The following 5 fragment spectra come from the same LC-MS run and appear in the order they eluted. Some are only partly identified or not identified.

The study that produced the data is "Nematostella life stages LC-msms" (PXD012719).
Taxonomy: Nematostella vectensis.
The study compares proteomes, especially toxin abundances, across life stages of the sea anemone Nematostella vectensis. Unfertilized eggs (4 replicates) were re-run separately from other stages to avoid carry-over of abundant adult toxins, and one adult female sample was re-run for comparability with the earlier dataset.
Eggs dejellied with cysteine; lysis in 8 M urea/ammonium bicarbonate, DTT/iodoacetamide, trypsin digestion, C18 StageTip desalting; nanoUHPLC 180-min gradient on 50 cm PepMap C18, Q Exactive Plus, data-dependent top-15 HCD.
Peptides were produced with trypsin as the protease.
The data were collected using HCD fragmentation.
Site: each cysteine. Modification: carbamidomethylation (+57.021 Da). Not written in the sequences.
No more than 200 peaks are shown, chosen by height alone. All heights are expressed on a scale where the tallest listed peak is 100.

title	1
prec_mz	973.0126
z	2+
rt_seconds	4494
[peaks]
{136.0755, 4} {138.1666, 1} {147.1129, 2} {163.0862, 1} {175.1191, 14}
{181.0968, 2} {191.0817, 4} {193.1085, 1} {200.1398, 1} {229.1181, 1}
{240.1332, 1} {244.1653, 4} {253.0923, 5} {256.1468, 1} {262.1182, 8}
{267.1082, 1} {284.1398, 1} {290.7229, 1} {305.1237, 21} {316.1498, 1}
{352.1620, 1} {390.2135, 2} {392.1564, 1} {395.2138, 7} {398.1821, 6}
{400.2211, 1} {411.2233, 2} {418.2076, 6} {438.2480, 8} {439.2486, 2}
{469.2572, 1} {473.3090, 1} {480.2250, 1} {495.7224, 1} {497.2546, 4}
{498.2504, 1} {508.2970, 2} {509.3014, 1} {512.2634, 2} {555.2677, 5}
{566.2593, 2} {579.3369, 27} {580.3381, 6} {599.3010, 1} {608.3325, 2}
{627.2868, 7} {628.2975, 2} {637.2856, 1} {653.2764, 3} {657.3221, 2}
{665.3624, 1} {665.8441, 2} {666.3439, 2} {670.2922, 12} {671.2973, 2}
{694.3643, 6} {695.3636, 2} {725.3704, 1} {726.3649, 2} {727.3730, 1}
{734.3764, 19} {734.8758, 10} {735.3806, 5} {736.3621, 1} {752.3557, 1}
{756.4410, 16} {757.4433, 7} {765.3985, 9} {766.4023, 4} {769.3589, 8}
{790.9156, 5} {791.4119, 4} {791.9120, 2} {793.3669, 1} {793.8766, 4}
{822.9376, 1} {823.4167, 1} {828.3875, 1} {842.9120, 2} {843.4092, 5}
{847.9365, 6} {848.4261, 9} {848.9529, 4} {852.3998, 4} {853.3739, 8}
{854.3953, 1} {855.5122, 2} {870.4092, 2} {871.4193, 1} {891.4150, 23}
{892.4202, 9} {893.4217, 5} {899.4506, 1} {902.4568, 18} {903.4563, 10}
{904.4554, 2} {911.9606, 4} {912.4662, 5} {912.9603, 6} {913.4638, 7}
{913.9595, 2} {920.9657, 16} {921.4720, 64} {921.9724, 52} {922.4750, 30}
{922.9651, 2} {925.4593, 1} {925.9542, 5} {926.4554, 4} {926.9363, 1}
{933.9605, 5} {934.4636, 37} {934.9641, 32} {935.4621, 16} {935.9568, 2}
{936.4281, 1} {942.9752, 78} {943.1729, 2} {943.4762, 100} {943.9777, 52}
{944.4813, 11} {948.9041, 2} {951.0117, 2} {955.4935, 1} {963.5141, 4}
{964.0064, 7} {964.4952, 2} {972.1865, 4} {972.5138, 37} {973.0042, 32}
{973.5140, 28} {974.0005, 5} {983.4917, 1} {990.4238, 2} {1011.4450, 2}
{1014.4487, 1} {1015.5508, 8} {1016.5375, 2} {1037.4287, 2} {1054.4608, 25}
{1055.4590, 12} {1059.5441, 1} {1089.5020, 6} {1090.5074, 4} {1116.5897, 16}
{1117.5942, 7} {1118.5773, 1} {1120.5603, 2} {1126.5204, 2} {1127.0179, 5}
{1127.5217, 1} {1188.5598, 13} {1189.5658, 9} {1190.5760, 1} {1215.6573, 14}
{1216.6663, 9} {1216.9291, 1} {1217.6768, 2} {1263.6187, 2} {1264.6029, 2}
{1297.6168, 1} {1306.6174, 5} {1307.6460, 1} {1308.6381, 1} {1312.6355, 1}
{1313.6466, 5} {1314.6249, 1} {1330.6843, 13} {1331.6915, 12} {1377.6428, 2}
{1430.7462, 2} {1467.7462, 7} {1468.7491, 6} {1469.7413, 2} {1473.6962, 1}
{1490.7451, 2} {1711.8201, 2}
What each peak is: no assignments
Best hit: none found

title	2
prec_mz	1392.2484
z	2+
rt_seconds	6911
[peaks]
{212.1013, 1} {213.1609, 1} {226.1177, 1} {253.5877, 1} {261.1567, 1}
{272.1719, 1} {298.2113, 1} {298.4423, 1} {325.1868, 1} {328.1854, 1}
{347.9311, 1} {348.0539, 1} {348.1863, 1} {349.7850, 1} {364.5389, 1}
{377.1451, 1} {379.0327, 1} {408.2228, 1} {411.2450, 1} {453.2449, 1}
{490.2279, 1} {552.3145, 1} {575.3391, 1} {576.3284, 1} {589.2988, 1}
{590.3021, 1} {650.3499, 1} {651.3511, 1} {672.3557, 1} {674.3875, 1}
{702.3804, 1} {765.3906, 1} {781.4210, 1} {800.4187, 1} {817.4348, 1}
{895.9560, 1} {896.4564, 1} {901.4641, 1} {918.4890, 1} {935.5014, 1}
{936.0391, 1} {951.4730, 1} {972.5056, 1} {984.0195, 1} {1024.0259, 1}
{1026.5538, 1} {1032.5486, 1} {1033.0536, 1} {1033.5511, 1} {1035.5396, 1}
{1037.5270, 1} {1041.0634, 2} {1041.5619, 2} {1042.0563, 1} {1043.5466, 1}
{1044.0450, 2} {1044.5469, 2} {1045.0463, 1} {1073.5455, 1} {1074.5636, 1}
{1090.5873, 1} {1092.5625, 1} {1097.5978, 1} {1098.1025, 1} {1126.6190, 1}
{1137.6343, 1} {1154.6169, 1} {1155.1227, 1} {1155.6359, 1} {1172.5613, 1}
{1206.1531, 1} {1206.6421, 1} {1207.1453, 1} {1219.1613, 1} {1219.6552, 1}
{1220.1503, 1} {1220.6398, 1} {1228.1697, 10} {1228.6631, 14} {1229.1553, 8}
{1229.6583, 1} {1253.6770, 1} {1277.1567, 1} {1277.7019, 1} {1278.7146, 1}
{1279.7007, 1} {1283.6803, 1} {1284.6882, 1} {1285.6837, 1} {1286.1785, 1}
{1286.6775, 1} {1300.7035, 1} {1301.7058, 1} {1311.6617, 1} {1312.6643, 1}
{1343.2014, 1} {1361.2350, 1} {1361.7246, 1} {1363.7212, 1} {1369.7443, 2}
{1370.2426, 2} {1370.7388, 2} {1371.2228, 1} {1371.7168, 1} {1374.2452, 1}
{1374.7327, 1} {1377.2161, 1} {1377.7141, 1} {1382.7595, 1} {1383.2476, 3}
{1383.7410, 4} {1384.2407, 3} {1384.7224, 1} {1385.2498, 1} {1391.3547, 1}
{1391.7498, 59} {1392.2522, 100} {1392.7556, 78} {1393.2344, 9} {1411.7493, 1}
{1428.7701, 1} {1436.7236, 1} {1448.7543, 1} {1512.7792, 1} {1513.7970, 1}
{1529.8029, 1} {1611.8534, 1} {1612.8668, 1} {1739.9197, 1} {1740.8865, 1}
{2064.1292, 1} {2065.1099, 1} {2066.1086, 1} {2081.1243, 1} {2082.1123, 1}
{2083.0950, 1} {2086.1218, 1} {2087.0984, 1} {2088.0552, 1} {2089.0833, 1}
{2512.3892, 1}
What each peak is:
272.1719 → y2+
575.3391 → y4+
817.4348 → y6+
918.4890 → y7+
1090.5873 → y9+
1300.7035 → y11+
1428.7701 → y12+
1529.8029 → y13+
935.5014 → y16++
2081.1243 → y18+
1041.0634 → y18++
1097.5978 → y19++
1228.1697 → y22++
1285.6837 → y23++
213.1609 → b2+
328.1854 → b3+
589.2988 → b6+
702.3804 → b7+
1026.5538 → b10+
1154.6169 → b11+
1253.6770 → b12+
411.2450 → y3-NH3+
672.3557 → y5-NH3+
800.4187 → y6-NH3+
901.4641 → y7-NH3+
972.5056 → y8-NH3+
1073.5455 → y9-NH3+
1283.6803 → y11-NH3+
1411.7493 → y12-NH3+
1512.7792 → y13-NH3+
1611.8534 → y14-NH3+
1739.9197 → y15-NH3+
984.0195 → y17-NH3++
2064.1292 → y18-NH3+
1032.5486 → y18-NH3++
1219.1613 → y22-H2O++
1219.6552 → y22-NH3++
1277.1567 → y23-NH3++
781.4210 → b8-H2O+
896.4564 → b9-NH3+
674.3875 → a7+
1126.6190 → a11+
1382.7595 → precursor-H2O++
1383.2476 → precursor-NH3++
1391.7498 → precursor++
212.1013 → int. PN
226.1177 → int. QP
325.1868 → int. IPN
377.1451 → int. DFGG
453.2449 → int. PNLQ
552.3145 → int. PNLQV
590.3021 → b6+ iso1
1033.0536 → y18-NH3++ iso1
1033.5511 → y18-NH3++ iso2
1041.5619 → y18++ iso1
1042.0563 → y18++ iso2
1098.1025 → y19++ iso1
1220.1503 → y22-NH3++ iso1
1228.6631 → y22++ iso1
1229.1553 → y22++ iso2
1229.6583 → y22++ iso3
1284.6882 → y11-NH3+ iso1
1286.1785 → y23++ iso1
1286.6775 → y23++ iso2
1301.7058 → y11+ iso1
1383.7410 → precursor-NH3++ iso1
1384.2407 → precursor-NH3++ iso2
1392.2522 → precursor++ iso1
1392.7556 → precursor++ iso2
1612.8668 → y14-NH3+ iso1
2082.1123 → y18+ iso1
Best hit: VLDFGGIPNLQVTQPITATQNFRPR selected as M+1
Est. probability: 0.90
Explained intensity: 89% | Organism: Nematostella vectensis

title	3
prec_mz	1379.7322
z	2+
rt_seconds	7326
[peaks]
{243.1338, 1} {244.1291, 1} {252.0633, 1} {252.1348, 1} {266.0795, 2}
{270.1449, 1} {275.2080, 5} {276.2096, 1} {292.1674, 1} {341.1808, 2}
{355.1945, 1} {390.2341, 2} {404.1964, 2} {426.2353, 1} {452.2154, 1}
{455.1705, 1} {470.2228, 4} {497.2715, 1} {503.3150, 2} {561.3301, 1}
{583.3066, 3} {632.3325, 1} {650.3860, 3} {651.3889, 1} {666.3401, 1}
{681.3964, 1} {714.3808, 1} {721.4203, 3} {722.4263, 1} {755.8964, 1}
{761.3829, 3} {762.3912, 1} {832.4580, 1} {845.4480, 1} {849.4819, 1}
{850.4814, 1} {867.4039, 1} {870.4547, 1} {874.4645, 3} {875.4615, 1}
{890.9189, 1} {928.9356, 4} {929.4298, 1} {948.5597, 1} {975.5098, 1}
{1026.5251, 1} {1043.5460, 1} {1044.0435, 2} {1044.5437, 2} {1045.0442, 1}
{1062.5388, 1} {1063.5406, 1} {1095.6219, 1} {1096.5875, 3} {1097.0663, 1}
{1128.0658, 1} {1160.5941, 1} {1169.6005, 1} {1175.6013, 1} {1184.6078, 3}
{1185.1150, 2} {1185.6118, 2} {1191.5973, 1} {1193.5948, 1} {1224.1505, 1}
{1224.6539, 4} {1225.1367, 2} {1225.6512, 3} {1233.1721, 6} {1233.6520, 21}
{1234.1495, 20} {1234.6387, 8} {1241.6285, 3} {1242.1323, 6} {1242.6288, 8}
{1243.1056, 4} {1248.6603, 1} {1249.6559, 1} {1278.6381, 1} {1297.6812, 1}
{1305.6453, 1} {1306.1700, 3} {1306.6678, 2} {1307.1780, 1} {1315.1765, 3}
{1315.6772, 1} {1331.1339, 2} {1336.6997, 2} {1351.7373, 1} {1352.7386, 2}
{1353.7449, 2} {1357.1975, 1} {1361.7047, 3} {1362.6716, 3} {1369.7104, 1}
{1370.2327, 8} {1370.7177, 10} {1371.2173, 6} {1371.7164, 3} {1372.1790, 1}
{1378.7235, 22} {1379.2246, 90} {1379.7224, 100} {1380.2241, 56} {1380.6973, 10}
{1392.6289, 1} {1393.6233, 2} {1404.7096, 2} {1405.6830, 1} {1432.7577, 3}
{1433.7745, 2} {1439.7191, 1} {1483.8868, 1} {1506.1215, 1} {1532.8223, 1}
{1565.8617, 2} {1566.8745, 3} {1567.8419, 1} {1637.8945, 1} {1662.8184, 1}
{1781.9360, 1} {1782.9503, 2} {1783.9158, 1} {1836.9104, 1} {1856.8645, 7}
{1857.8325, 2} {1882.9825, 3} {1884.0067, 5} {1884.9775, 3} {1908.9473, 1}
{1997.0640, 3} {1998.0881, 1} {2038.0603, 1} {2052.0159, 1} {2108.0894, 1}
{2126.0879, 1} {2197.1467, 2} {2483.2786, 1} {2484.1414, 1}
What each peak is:
275.2080 → y2+
390.2341 → y3+
503.3150 → y4+
650.3860 → y5+
721.4203 → y6+
849.4819 → y7+
948.5597 → y8+
1095.6219 → y9+
1224.6539 → y10+
1352.7386 → y11+
1566.8745 → y13+
1782.9503 → y15+
1884.0067 → y16+
1997.0640 → y17+
2126.0879 → y18+
2197.1467 → y19+
1233.6520 → y22++
1297.6812 → y23++
292.1674 → b2+
632.3325 → b6+
761.3829 → b7+
874.4645 → b8+
975.5098 → b9+
1062.5388 → b10+
1191.5973 → b11+
1405.6830 → b13+
1662.8184 → b15+
1908.9473 → b17+
2108.0894 → b19+
1128.0658 → b20++
1184.6078 → b21++
2483.2786 → b22+
1242.1323 → b22++
1306.1700 → b23++
832.4580 → y7-NH3+
1225.1367 → y22-NH3++
1175.6013 → b21-H2O++
1370.2327 → precursor-H2O++
1370.7177 → precursor-NH3++
1379.2246 → precursor++
243.1338 → int. EI
244.1291 → int. DK
252.1348 → int. PTA-H2O
270.1449 → int. PTA
341.1808 → int. PTAA
470.2228 → int. PTAAE
583.3066 → int. PTAAEI
276.2096 → y2+ iso1
651.3889 → y5+ iso1
722.4263 → y6+ iso1
762.3912 → b7+ iso1
850.4814 → y7+ iso1
875.4615 → b8+ iso1
1063.5406 → b10+ iso1
1185.1150 → b21++ iso1
1185.6118 → b21++ iso2
1225.6512 → y10+ iso1
1234.1495 → y22++ iso1
1242.6288 → b22++ iso1
1306.6678 → b23++ iso1
1307.1780 → b23++ iso2
1353.7449 → y11+ iso1
1371.2173 → precursor-NH3++ iso1
1371.7164 → precursor-NH3++ iso2
1379.7224 → precursor++ iso1
1380.2241 → precursor++ iso2
Best hit: YKPTAAEITSEN(+0.98)VKEFVQAFLDKK selected as M+1
Est. probability: 0.90
Explained intensity: 75% | Organism: Nematostella vectensis

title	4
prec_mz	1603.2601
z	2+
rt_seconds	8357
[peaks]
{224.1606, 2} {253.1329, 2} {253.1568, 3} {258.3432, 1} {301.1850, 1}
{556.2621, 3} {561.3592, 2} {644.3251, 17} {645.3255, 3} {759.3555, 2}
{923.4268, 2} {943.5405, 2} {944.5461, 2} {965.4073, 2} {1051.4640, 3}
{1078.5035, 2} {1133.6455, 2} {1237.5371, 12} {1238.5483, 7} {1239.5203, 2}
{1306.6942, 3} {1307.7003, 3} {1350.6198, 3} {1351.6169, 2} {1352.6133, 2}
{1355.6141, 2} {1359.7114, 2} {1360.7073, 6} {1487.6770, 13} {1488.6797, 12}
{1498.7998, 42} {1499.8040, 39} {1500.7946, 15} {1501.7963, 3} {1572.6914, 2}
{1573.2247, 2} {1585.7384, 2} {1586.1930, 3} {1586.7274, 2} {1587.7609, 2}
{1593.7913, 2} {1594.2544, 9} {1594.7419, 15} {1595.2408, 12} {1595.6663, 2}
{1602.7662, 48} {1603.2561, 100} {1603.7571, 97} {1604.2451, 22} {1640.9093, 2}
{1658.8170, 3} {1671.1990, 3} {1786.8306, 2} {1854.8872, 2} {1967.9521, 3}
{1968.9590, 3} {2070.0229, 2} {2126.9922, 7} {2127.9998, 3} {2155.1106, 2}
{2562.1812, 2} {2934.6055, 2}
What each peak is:
644.3251 → y5+
759.3555 → y6+
1051.4640 → y8+
1237.5371 → y9+
1350.6198 → y10+
1487.6770 → y11+
1586.7274 → y12+
2070.0229 → y17+
2126.9922 → y18+
965.4073 → b8+
1078.5035 → b9+
1854.8872 → b17+
1967.9521 → b18+
1355.6141 → y23-NH3++
1594.2544 → precursor-NH3++
1602.7662 → precursor++
645.3255 → y5+ iso1
1238.5483 → y9+ iso1
1351.6169 → y10+ iso1
1352.6133 → y10+ iso2
1488.6797 → y11+ iso1
1603.2561 → precursor++ iso1
1603.7571 → precursor++ iso2
1604.2451 → precursor++ iso3
1968.9590 → b18+ iso1
2127.9998 → y18+ iso1
Best hit: LCGFWATELGGLNQAVHIWEYDNFAHR selected as M+1
Est. probability: 0.90
Explained intensity: 66% | Organism: Nematostella vectensis

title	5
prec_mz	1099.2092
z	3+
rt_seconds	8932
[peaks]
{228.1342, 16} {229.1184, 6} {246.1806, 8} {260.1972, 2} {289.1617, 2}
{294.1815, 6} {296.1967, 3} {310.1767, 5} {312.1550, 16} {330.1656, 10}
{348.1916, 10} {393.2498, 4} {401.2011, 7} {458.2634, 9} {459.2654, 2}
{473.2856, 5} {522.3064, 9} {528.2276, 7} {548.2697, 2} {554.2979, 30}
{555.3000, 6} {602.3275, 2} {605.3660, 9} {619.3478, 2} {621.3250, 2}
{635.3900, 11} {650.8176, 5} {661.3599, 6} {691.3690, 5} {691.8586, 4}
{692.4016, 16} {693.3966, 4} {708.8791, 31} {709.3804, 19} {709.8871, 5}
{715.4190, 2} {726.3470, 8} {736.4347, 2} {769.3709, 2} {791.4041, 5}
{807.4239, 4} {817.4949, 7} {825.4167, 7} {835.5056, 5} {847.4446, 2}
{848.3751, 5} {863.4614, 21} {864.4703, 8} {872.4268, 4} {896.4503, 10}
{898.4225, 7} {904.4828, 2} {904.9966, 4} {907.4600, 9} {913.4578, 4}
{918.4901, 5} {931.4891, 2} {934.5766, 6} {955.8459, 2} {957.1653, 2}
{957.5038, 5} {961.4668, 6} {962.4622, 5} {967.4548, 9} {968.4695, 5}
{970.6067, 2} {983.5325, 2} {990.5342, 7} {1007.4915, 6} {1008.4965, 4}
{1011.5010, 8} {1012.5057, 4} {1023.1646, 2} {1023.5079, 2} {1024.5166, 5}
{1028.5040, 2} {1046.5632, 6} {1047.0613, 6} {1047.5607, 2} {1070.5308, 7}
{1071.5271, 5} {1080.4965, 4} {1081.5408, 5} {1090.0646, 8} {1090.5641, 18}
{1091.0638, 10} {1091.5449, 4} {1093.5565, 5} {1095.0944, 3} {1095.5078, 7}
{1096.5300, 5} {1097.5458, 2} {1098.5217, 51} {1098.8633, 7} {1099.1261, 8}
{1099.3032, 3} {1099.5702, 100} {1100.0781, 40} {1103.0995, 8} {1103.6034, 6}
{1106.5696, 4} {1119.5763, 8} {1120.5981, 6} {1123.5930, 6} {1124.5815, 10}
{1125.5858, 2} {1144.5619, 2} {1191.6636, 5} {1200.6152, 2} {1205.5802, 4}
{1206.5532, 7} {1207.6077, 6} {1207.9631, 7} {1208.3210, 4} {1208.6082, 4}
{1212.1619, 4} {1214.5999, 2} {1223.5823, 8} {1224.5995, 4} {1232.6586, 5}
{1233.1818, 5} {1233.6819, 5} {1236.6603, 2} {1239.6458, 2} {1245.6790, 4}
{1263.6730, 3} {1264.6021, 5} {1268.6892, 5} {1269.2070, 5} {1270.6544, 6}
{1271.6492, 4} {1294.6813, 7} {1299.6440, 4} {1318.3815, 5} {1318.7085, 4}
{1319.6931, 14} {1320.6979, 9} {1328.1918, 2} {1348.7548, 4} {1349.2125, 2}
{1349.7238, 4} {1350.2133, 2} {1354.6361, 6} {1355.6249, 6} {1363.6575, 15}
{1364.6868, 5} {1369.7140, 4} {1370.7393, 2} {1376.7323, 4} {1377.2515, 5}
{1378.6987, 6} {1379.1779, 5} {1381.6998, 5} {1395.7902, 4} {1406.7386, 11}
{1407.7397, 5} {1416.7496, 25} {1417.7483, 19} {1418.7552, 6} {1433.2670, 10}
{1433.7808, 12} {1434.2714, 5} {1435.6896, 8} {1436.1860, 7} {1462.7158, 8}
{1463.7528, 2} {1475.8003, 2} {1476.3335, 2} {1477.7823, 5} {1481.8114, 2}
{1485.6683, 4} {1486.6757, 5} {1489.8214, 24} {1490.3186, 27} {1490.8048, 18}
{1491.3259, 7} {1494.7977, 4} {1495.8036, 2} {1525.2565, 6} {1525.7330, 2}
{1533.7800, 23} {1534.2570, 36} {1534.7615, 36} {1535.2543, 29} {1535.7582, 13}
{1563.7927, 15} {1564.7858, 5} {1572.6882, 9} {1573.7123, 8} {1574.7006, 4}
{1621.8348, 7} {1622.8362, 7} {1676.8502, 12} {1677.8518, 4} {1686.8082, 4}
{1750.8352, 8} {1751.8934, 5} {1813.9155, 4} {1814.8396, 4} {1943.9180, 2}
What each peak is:
246.1806 → y2+
605.3660 → y5+
692.4016 → y6+
807.4239 → y7+
967.4548 → y8+
1095.5078 → y9+
548.2697 → y9++
1223.5823 → y10+
1354.6361 → y11+
1485.6683 → y12+
1572.6882 → y13+
1814.8396 → y15+
1028.5040 → y17++
1435.6896 → y24++
228.1342 → b2+
904.9966 → b16++
1205.5802 → y10-H2O+
1206.5532 → y10-NH3+
1525.2565 → y26-NH3++
1091.5449 → b19-NH3++
1436.1860 → y24++ iso1
1486.6757 → y12+ iso1
Best hit: QVPVDTDLQEIIKEISMMQQCDSPYVVK selected as M+2
Est. probability: 0.75
Alternative assignments: Q(+0.98)VPVDTDLQEIIKEISMMQQCDSPYVVK selected as M+1, probability 0.10
Organism: Nematostella vectensis